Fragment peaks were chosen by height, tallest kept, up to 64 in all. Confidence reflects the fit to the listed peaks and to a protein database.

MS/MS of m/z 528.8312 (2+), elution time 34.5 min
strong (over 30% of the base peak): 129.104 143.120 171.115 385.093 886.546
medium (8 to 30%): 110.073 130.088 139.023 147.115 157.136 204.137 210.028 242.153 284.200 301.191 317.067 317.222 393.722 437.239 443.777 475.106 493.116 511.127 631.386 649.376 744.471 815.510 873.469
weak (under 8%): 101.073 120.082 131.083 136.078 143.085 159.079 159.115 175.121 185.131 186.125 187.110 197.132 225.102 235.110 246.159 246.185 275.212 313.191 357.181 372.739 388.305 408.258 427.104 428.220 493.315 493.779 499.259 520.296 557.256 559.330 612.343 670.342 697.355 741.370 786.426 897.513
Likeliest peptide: AVAALNELKK
Confidence: 99%
Modified residues: none
Chemical formula: C47H85N13O14
Bond coverage: 7 of 9
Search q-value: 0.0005
Neutral mass: 1055.648 Da
Order taken from the database: N6-L8
Fragment assignments:
| m/z | ion |
|---|---|
| 129.104 | y1-18 |
| 130.088 | y1-17 |
| 143.085 | AA internal |
| 143.120 | a2 |
| 147.115 | y1 |
| 157.136 | AL-28 internal |
| 171.115 | b2 |
| 185.131 | AL internal |
| 242.153 | b3 |
| 275.212 | y2 |
| 313.191 | b4 |
| 357.181 | LNE internal |
| 372.739 | y6(2+) |
| 408.258 | y7(2+) |
| 428.220 | ALNE internal |
| 443.777 | y8(2+) |
| 493.315 | y9(2+) |
| 631.386 | y5 |
| 744.471 | y6 |
| 815.510 | y7 |
| 886.546 | y8 |

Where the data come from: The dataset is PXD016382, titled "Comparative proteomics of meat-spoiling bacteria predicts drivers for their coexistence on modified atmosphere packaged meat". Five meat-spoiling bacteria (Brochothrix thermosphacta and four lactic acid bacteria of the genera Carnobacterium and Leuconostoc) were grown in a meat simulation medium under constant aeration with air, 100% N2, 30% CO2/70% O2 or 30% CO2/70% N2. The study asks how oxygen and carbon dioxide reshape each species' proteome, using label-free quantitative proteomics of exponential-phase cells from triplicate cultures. Conditions of this sample: material: bacterial cells; medium: meat simulation medium; time: exponential growth phase. The digesting enzyme was trypsin. Instrument: Q Exactive HF-X; fragmentation: HCD.